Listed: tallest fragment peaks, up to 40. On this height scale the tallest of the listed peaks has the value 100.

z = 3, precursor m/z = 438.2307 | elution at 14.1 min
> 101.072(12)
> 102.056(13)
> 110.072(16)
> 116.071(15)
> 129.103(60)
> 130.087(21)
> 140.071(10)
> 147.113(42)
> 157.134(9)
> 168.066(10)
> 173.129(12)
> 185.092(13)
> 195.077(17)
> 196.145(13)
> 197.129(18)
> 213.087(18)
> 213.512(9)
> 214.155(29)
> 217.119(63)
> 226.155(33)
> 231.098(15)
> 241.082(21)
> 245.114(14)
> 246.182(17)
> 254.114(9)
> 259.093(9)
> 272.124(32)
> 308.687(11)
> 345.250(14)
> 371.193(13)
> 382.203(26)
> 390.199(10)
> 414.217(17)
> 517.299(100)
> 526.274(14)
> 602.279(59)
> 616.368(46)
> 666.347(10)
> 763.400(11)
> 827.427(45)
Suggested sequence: TE(me)QLPKPDNEK
Match confidence: 80%
Runners-up: none
Assignments:
m/z 101.072: imm Q
m/z 102.056: imm E
m/z 129.103: y1-H2O
m/z 130.087: y1-NH3
m/z 147.113: y1
m/z 217.119: a2
m/z 245.114: b2
m/z 390.199: y3
m/z 414.217: y7^2+
m/z 526.274: y9-NH3^2+
m/z 602.279: y5
m/z 827.427: y7

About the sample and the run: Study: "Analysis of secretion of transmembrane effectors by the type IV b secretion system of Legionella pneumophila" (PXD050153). Derived from Legionella pneumophila. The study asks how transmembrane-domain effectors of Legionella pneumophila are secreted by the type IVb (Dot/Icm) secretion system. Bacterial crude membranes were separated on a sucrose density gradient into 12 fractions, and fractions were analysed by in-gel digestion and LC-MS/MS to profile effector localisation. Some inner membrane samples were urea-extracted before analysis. Enzyme: trypsin. Mass spectrometer Q Exactive, fragmentation HCD.